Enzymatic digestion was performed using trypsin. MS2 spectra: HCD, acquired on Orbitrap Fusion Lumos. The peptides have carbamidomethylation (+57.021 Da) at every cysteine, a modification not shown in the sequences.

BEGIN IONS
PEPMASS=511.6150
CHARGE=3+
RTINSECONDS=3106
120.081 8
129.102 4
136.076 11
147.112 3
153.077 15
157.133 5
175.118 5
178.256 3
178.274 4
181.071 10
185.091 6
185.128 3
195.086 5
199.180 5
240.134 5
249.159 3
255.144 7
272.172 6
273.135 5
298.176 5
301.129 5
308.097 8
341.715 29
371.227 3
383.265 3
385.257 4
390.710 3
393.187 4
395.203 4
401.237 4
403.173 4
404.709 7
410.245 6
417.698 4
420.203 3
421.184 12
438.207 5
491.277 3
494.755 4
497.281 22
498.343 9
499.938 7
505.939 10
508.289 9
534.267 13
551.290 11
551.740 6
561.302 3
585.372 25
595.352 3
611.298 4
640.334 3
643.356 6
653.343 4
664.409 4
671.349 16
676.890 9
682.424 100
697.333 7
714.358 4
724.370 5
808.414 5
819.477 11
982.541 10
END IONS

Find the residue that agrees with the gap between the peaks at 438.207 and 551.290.
A difference of 113.083 is observed; it matches leucine or isoleucine (L/I), residue mass 113.084.

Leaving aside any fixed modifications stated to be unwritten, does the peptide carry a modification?
Yes, the peptide bears carbamylation on the N-terminus.

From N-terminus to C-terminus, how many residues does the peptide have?
Length: 13 residues.

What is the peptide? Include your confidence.
1. [+43.0058]-HGSIIYHPSLLPR: 0.85

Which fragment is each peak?
- 136.076: imm Y
- 153.077: a1
- 175.118: y1
- 181.071: b1
- 185.091: int(PS)
- 255.144: y2-NH3
- 272.172: y2
- 273.135: int(YH-CO)
- 298.176: int(PSL)
- 301.129: int(YH)
- 341.715: y6^2
- 371.227: int(GSII)
- 385.257: y3
- 401.237: y7-H2O^2
- 410.245: y7^2
- 420.203: b4-H2O
- 438.207: b4
- 498.343: y4
- 505.939: p-NH3^3
- 551.290: b5
- 585.372: y5
- 664.409: y6-H2O
- 676.890: y12^2
- 682.424: y6
- 714.358: b6
- 819.477: y7
- 982.541: y8